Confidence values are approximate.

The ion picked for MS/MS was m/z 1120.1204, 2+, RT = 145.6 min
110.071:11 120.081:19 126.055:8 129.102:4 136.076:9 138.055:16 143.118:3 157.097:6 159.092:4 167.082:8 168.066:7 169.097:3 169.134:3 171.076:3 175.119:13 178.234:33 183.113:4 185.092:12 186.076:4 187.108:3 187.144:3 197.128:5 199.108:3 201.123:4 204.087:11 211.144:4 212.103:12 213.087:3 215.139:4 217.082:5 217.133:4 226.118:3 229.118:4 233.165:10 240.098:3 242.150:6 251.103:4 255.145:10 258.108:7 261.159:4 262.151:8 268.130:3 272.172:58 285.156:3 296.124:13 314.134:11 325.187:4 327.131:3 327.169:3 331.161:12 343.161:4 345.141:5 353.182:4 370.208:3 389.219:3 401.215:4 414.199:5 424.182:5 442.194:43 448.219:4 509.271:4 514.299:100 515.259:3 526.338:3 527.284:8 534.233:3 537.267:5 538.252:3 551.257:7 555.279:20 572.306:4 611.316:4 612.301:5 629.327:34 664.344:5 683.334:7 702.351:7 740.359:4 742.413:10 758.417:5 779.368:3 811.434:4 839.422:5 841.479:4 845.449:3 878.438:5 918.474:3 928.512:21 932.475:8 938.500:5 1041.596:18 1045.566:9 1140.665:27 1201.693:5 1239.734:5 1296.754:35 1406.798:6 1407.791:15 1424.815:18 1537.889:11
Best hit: FLPSEQIQGVVISVIN[Deamidated]LEPR
Reliability: 0.99
Precursor error: +0.1 ppm; Explained intensity: 67%; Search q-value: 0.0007; Species: Homo sapiens; Residues the ladder does not order: F1-L2, P3-Q6
Assigned peaks: imm F 120.08, GV-CO internal 129.10, GV internal 157.10, PS-H2O internal 167.08, SV-H2O internal 169.10, y1 175.12, IS-H2O internal 183.11, PS internal 185.09, SV internal 187.11, IS internal 201.12, LP internal 211.14, SE internal 217.08, IN[Deamidated] internal 229.12, a2 233.17, EQ-H2O internal 240.10, QI internal 242.15, y2-NH3 255.15, EQ internal 258.11, b2 261.16, y2 272.17, QGV internal 285.16, PSE-H2O internal 296.12, PSE internal 314.13, SEQ-H2O internal 327.13, SEQ internal 345.14, QIQ internal 370.21, y3 401.22, PSEQ internal 442.19, y4 514.30, PSEQI internal 555.28, y5-H2O 611.32, y5-NH3 612.30, y5 629.33, PSEQIQ internal 683.33, b6 702.35, y6 742.41, y7 841.48, y8 928.51, y9 1041.60, y10 1140.67, y11 1239.73, y12 1296.75, y13-H2O 1406.80, y13-NH3 1407.79, y13 1424.82, y14 1537.89

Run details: The specimen is from Homo sapiens. The sample: material: nucleus pulposus; treatment: ex vivo explant culture with heavy arginine and lysine in hypoxia (1% oxygen); time: 7 days; medium: arginine- and lysine-free alpha-MEM with 10% dialysed FBS, Arg6 and Lys4. The proteins had been digested by trypsin. Tandem mass spectra were obtained on Orbitrap Fusion Lumos by means of HCD fragmentation.